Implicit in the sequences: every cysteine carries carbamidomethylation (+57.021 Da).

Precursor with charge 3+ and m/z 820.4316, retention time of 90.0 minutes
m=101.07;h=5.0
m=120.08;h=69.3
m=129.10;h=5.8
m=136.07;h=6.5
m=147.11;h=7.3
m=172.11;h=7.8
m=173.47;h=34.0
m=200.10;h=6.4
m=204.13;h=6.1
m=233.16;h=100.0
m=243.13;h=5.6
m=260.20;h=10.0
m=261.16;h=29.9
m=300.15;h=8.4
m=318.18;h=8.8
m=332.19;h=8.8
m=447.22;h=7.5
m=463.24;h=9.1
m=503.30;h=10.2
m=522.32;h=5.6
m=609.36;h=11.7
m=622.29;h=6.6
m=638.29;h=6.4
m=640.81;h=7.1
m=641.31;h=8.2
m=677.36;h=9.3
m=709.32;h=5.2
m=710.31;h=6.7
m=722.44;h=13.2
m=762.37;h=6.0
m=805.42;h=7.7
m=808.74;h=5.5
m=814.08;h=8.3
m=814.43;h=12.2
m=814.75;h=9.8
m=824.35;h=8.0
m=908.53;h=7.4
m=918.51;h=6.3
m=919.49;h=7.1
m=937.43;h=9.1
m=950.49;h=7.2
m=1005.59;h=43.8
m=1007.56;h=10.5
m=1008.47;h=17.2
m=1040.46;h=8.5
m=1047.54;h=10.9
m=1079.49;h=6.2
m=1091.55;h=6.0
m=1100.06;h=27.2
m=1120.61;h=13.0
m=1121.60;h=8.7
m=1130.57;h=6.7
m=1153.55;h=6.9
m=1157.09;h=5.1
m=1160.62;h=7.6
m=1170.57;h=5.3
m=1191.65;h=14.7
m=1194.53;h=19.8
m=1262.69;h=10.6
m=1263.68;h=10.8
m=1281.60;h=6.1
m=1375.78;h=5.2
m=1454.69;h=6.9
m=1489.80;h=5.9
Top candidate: FLGELSDAHNLAADPSVISYVIK
Assignment confidence: 99%
Modifications: none; Precursor mass error: -0.6 ppm; Explained intensity: 62%; Precursor neutral mass: 2458.273 Da; Stretches of unproven order: F1-L2, S6-D7, A8-H9, S16-V17, Y20-V21
Assignments:
m/z 147.11: y1+
m/z 260.20: y2+
m/z 522.32: y4+
m/z 609.36: y5+
m/z 722.44: y6+
m/z 908.53: y8+
m/z 1005.59: y9+
m/z 503.30: y9++
m/z 1120.61: y10+
m/z 1191.65: y11+
m/z 1262.69: y12+
m/z 1375.78: y13+
m/z 1489.80: y14+
m/z 950.49: y18++
m/z 1100.06: y21++
m/z 261.16: b2+
m/z 318.18: b3+
m/z 447.22: b4+
m/z 762.37: b7+
m/z 1454.69: b14+
m/z 1157.09: b22++
m/z 129.10: y1-H2O+
m/z 805.42: y15-NH3++
m/z 1091.55: b21-H2O++
m/z 233.16: a2+
m/z 814.43: precursor-H2O+++
m/z 814.75: precursor-NH3+++
m/z 243.13: int(EL)
m/z 300.15: int(LGE)
m/z 120.08: immonium F
m/z 136.07: immonium Y
Probably mixed in: QALESERNELQIELQTLMQGK (3+, m/z 820.09): b2+ 200.10, y2+ 204.13, y3+ 332.19, y6+ 677.36, y8+ 918.51, y9+ 1047.54, y10+ 1160.62, b10+ 1170.57

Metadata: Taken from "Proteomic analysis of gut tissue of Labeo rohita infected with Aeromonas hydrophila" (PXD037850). Species of origin: Labeo rohita. Conditions of this sample: material: intestine tissue; treatment: vehicle (PBS injection); time: 48 hours post infection. For digestion, trypsin was used. Peptides were fragmented with HCD and the spectra were recorded on Orbitrap Fusion.